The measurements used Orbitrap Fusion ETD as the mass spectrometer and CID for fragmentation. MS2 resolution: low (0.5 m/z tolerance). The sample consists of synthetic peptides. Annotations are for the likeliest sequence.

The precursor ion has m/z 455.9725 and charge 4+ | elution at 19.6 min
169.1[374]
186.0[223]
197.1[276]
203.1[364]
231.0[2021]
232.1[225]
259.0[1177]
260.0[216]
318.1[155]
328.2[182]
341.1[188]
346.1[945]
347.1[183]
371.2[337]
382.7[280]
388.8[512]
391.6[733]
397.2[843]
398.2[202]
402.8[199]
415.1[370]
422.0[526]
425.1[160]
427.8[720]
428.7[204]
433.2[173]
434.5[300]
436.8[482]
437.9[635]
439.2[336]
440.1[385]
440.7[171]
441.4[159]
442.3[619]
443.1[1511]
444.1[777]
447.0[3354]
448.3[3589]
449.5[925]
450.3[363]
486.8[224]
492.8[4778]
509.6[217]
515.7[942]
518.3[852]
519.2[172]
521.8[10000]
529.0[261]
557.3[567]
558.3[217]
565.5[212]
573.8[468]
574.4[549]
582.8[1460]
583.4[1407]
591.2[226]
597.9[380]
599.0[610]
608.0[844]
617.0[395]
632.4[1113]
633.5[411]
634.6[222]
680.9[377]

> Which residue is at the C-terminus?
Lysine, K.

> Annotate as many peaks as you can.
521.8: y14^3; 492.8: y13^3; 443.1: b4-18; 582.8: y10^2; 259.0: b2; 632.4: y11^2; 346.1: b3; 518.3: y9^2; 557.3: y5

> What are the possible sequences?
[Gln->pyro-Glu]-QFSDPVEHGQRHTATK
P(correct): 99%
Alternative assignments: n/a

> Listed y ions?
y5, y9, y10, y11, y13 and y14.